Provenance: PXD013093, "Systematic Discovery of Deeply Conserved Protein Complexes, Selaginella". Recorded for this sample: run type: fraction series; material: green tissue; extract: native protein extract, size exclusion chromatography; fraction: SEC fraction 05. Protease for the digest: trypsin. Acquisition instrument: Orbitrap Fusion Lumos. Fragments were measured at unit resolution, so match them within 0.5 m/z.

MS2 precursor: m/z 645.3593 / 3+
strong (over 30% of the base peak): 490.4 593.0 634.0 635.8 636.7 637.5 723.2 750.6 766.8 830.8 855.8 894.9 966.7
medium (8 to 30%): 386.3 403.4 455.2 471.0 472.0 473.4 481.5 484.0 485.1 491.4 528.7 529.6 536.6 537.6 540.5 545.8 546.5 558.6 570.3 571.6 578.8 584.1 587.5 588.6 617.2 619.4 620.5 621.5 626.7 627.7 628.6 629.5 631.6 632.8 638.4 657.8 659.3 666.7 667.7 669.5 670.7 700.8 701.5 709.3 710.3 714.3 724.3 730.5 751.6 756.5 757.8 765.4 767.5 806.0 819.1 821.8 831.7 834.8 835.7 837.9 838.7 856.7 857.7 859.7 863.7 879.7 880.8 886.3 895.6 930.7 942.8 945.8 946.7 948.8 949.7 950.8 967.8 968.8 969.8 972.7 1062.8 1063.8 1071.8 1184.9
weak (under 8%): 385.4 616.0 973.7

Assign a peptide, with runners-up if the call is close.
  VKEQAISVLSELFSQQK, probability 99%

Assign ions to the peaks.
403.4 -> y3, 490.4 -> y4, 637.5 -> y5, 750.6 -> y6, 966.7 -> y8, 484.0 -> y8++, 540.5 -> y9++, 669.5 -> b6, 756.5 -> b7, 855.8 -> b8, 968.8 -> b9, 485.1 -> b9++, 528.7 -> b10++, 593.0 -> b11++, 723.2 -> b13++, 766.8 -> b14++, 830.8 -> b15++, 894.9 -> b16++, 385.4 -> y3-H2O, 473.4 -> y4-NH3, 491.4 -> y4 iso1, 638.4 -> y5 iso1, 670.7 -> b6 iso1, 751.6 -> y6 iso1, 856.7 -> b8 iso1, 967.8 -> y8 iso1, 969.8 -> b9 iso1

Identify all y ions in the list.
y3, y4, y5, y6, y8 and y9.

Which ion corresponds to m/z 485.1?
The ion observed at m/z 485.1 is b9++. It represents the first 9 residues (VKEQAISVL), charge 2+.

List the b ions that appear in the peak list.
b6, b7, b8, b9, b10, b11, b13, b14, b15 and b16.

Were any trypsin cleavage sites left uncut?
1, located after K2.